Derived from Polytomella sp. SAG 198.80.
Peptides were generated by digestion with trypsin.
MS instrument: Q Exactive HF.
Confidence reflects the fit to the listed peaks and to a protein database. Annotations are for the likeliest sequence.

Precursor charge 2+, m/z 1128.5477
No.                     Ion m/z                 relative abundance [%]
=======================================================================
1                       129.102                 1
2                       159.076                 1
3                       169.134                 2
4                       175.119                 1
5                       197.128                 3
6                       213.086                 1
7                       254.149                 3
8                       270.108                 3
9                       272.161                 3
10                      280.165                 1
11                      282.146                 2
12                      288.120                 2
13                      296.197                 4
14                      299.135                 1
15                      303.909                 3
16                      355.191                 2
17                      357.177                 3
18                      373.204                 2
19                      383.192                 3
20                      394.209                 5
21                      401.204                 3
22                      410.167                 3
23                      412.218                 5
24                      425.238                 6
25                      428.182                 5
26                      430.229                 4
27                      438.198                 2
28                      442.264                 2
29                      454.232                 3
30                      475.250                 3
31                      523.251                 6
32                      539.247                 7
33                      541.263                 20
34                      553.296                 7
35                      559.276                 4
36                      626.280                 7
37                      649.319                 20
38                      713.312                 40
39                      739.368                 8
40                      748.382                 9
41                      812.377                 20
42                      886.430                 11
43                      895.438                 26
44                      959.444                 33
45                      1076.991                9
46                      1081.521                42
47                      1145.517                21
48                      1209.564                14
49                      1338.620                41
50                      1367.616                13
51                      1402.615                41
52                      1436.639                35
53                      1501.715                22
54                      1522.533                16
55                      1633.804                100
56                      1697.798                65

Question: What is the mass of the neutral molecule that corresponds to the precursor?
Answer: With 1.00728 as the proton mass, (m/z − 1.00728) × 2 = 2255.081 Da.

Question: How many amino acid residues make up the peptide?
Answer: Number of residues: 21.

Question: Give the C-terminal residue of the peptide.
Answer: Lysine, symbol K.

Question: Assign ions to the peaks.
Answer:
- y(4)+, 438.20
- y(5)+ +T, 539.25
- y(6)+ +S, 626.28
- y(7)+ +S, 713.31
- y(8)+ +V, 812.38
- y(9)+ +F, 959.44
- y(10)+ +W, 1145.52
- y(12)+ +EQ, 1402.62
- y(13)+ +V, 1501.72
- y(15)+ +PV, 1697.80
- b(2)+ +SA, 159.08
- b(3)+ +L, 272.16
- b(5)+ +GT, 430.23
- b(6)+ +E, 559.28
- y(1)-H2O+, 129.10
- y(5)-CH4SO+, 475.25
- y(8)-CH4SO+, 748.38
- y(10)-CH4SO+, 1081.52
- y(12)-CH4SO+, 1338.62
- b(3)-H2O+, 254.15
- b(5)-H2O+, 412.22
- b(6)-H2O+, 541.26
- int PV-CO, 169.13
- int PV, 197.13
- int GTE-H2O, 270.11
- int GTE, 288.12
- int PVV, 296.20
- int VEQ, 357.18
- int LGTE, 401.20
- int EPVV, 425.24
- int PVVEQ, 553.30

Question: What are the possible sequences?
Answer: {"SALGTEPVVEQWFVSSTGSM[Oxidation]K": 0.99}

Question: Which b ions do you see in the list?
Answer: b2, b3, b5 and b6.

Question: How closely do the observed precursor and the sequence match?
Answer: Against the calculated m/z of 1128.5463, the error is +1.3 ppm.

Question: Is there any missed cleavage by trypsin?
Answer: The peptide contains none.